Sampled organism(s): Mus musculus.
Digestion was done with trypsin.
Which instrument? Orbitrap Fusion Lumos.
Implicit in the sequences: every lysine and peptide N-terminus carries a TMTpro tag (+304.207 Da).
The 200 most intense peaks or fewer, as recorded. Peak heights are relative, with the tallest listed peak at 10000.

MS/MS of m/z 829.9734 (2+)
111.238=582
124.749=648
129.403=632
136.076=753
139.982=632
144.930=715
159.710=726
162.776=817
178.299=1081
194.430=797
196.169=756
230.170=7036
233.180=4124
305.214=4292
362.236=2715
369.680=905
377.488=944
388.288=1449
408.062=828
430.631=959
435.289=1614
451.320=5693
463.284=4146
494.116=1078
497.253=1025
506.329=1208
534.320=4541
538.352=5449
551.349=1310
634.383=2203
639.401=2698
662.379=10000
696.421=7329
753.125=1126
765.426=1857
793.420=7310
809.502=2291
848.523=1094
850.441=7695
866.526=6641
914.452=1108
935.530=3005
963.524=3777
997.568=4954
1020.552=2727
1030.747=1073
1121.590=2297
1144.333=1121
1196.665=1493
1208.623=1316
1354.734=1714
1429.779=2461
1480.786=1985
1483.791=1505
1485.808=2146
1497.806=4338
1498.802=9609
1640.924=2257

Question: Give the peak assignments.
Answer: 451.320 is y1, 538.352 is y2, 639.401 is y3, 696.421 is y4, 809.502 is y5, 866.526 is y6, 997.568 is y7, 1196.665 is y9, 362.236 is b1, 463.284 is b2, 534.320 is b3, 662.379 is b4, 793.420 is b5, 850.441 is b6, 963.524 is b7, 1020.552 is b8, 1121.590 is b9, 1208.623 is b10, 848.523 is y6-H2O, 435.289 is a2, 506.329 is a3, 634.383 is a4, 765.426 is a5, 935.530 is a7, 305.214 is cleaved tag

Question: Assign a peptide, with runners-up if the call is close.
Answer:
- GTAQMGLGTSK (0.99)

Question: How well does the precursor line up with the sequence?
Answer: The expected m/z is 829.9732, making the error +0.2 ppm.

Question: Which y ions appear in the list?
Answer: y1, y2, y3, y4, y5, y6, y7 and y9.

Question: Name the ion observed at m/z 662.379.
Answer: Peak at m/z 662.379, assigned b4: the first 4 residues (GTAQ), charge 1+.

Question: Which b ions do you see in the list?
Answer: b1, b2, b3, b4, b5, b6, b7, b8, b9 and b10.